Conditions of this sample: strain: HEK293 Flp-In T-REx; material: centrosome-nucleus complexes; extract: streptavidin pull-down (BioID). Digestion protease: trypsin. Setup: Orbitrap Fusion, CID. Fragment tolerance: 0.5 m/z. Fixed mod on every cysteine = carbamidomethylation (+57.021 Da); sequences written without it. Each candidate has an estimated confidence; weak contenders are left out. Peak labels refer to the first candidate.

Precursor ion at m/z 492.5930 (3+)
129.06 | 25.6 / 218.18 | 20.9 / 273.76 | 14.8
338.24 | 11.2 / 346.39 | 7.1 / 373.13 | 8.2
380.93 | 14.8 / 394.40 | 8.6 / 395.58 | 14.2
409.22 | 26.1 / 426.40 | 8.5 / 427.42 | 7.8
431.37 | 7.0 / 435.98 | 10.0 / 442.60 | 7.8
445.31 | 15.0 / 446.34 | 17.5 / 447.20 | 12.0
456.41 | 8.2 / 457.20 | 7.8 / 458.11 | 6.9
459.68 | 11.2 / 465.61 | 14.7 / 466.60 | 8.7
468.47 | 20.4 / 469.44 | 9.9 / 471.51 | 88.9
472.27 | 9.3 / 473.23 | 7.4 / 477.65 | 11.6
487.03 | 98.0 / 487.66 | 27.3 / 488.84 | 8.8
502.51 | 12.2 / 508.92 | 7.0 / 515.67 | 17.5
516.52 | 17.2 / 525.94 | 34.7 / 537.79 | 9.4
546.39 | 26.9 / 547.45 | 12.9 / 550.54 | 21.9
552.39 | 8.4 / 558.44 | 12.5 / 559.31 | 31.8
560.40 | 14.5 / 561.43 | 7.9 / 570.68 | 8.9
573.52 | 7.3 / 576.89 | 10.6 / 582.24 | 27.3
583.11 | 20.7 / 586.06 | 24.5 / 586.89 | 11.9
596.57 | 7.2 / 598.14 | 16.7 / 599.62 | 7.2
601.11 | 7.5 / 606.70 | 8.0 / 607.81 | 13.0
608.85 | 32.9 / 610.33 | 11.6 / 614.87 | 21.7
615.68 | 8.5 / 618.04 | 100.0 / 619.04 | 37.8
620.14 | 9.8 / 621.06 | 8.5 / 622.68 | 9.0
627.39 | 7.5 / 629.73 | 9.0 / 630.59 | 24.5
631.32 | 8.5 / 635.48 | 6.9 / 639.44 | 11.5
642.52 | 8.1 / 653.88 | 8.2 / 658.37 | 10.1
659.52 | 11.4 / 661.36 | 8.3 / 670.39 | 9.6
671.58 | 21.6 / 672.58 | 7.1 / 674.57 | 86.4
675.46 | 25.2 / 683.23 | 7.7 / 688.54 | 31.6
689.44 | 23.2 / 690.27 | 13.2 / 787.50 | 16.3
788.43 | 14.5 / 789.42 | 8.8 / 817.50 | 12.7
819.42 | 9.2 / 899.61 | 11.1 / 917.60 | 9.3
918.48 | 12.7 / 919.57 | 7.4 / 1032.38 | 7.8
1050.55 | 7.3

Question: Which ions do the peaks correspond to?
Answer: 338.24 y2 +YR, 546.39 y4 +HA, 659.52 y5 +I, 468.47 y7²⁺ +M(+15.99)E, 1050.55 y8 +D, 525.94 y8²⁺, 618.04 y10²⁺ +AL, 674.57 y11²⁺ +L, 426.40 b4, 688.54 b6 +DM(+15.99), 817.50 b7 +E, 573.52 y9-H2O²⁺, 608.85 y10-H2O²⁺, 409.22 y3 or b7²⁺, 642.52 b11-H2O²⁺ or y5-NH3, 487.03 precursor-H2O³⁺, 547.45 y4 13C

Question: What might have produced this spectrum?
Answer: KLALDM(+15.99)EIHAYR (almost certain)

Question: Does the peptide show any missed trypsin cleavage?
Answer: Cleavage did not occur after K1; the total is 1.